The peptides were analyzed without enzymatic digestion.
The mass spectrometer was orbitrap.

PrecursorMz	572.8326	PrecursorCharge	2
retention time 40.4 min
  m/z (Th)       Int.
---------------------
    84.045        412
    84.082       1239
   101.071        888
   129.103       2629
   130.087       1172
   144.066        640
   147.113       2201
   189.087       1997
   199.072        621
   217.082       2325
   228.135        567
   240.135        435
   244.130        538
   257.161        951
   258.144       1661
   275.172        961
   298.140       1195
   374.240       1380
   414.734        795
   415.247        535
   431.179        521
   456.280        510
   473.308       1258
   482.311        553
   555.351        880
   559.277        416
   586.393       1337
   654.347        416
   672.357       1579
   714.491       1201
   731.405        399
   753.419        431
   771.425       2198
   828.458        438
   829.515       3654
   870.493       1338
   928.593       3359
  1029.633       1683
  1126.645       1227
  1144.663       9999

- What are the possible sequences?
  DTVDKIVVQK
Certainty: high

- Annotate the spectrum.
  {"147.113": "y1", "275.172": "y2", "374.240": "y3", "473.308": "y4", "586.393": "y5", "714.491": "y6", "829.515": "y7", "1029.633": "y9", "217.082": "b2", "431.179": "b4", "559.277": "b5", "672.357": "b6", "771.425": "b7", "870.493": "b8", "129.103": "y1-H2O", "130.087": "y1-NH3", "257.161": "y2-H2O", "258.144": "y2-NH3", "456.280": "y4-NH3", "199.072": "b2-H2O", "298.140": "b3-H2O", "654.347": "b6-H2O", "753.419": "b7-H2O", "189.087": "a2", "1144.663": "p", "228.135": "internal-VQ", "244.130": "internal-DK", "84.045": "imm. Q-NH3", "84.082": "imm. K-NH3", "101.071": "imm. Q"}